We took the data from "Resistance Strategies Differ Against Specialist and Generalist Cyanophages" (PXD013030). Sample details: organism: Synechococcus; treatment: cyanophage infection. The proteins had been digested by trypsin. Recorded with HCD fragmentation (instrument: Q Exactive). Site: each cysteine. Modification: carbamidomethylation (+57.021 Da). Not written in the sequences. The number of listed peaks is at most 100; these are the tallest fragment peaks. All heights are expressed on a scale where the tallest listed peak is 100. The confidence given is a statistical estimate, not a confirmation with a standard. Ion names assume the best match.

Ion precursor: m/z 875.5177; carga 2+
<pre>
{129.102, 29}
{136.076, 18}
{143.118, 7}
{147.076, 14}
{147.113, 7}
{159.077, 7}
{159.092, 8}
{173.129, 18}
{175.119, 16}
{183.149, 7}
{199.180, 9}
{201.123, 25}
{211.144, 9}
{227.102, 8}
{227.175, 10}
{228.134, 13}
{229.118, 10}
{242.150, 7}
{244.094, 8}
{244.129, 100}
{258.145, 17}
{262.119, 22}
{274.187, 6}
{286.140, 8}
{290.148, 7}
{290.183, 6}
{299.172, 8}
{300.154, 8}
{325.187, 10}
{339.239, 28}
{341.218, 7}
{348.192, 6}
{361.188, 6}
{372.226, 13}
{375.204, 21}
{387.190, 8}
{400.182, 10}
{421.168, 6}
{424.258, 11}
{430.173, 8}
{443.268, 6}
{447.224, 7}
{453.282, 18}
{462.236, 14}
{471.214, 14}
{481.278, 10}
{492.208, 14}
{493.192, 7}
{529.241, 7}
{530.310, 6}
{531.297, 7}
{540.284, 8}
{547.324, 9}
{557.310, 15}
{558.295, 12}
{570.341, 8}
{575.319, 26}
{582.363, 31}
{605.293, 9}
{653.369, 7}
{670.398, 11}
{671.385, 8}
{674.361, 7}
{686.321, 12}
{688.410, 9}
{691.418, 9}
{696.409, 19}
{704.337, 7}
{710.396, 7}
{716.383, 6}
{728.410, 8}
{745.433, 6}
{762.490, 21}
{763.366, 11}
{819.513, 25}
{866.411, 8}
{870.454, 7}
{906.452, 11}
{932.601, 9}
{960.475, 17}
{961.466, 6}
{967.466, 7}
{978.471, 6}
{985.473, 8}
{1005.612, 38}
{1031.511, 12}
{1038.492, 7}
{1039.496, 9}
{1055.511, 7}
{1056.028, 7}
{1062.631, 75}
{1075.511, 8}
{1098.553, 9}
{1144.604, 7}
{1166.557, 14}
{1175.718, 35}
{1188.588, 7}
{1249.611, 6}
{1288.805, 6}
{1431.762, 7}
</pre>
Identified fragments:
147.076  y1
244.129  y2
372.226  y3
582.363  y5
696.409  y6
1005.612  y9
1062.631  y10
1175.718  y11
1288.805  y12
201.123  b2
348.192  b3
462.236  b4
575.319  b5
688.410  b6
745.433  b7
227.102  y2-NH3
557.310  b5-H2O
558.295  b5-NH3
670.398  b6-H2O
671.385  b6-NH3
728.410  b7-NH3
173.129  a2
547.324  a5
325.187  internal-NPL
339.239  internal-PLK
341.218  internal-NLL
361.188  internal-VFN
375.204  internal-FNL
424.258  internal-PLVN
453.282  internal-NPLK
Putative peptide: TVFNLLGPLVNPLKPQ
Certainty: firm
Formula: C83H136N20O21
Precursor mass error: +1.1 ppm
Share of listed intensity explained: 47%
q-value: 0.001
Precursor neutral mass: 1749.021 Da